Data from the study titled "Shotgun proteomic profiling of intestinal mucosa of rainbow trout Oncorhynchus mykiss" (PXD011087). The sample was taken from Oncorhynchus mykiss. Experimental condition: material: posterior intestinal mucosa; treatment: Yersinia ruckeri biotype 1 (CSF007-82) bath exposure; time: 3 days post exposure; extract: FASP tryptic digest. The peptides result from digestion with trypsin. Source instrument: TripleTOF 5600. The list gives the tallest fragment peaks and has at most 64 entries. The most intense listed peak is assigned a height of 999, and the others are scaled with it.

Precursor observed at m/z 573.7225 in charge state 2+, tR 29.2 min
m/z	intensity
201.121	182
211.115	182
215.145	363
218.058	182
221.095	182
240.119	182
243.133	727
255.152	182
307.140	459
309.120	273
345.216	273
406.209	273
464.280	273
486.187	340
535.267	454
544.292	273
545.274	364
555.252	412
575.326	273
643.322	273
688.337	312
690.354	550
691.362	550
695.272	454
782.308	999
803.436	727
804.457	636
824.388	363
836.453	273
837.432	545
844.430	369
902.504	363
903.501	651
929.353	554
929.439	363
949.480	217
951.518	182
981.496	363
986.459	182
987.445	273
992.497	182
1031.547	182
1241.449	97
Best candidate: GC(+57.02)FSC(+57.02)EVC(+57.02)K
Confidence in the match: 0.99
Calculated mass: 1145.4304 Da
Mass error: +0.1 ppm
Intensity explained: 15%
Cleavages seen: 5 of 8
Measured neutral mass: 1145.430 Da
Order taken from the database: G1-C2, C5-E6, C8-K9
Interpreted peaks:
218.06: b(2)
307.14: y(2)
406.21: y(3)
695.27: y(5)
782.31: y(6)